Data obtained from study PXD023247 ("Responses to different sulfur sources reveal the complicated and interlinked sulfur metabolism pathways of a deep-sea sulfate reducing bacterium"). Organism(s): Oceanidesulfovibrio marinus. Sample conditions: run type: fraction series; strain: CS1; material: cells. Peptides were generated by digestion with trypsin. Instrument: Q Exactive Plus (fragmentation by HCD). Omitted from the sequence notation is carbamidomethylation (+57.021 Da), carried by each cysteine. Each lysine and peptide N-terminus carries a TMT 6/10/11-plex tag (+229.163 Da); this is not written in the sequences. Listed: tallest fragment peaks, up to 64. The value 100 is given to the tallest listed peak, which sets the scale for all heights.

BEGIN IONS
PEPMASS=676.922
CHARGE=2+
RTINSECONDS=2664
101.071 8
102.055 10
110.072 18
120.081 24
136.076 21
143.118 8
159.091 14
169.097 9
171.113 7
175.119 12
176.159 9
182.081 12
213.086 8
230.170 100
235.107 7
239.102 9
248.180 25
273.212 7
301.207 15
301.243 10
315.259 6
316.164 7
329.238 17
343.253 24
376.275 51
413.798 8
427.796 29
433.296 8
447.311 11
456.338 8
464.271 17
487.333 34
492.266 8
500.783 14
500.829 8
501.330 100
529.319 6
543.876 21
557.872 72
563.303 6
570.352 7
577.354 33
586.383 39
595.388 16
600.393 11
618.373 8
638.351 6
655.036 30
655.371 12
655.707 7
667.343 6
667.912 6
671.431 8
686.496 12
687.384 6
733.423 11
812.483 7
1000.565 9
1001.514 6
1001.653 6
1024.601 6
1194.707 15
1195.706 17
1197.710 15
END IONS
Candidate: VKPAFLGY
Probability: 0.95
Elemental formula: C61[13C]8H107N11[15N]2O14 | Intensity explained: 44% | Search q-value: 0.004 | From protein: Methionine aminopeptidase (map, A0A6P1ZDX2) | Cleavage: one end was not made by the enzyme | Residues the ladder does not order: P3-A4
Identified fragments:
| m/z | ion |
|---|---|
| 120.08 | imm F |
| 136.08 | imm Y |
| 182.08 | y1+ |
| 230.17 | whole tag |
| 239.10 | y2+ |
| 301.24 | a1+ |
| 316.16 | int. PAF |
| 329.24 | b1+ |
| 427.80 | b4++ |
| 501.33 | b5++ |
| 557.87 | b6++ |
| 586.38 | b7++ |
| 667.34 | y6+ |
| 667.91 | parent-H2O++ |
| 686.50 | b2+ |
| 1001.65 | b5+ |
| 1024.60 | y7+ |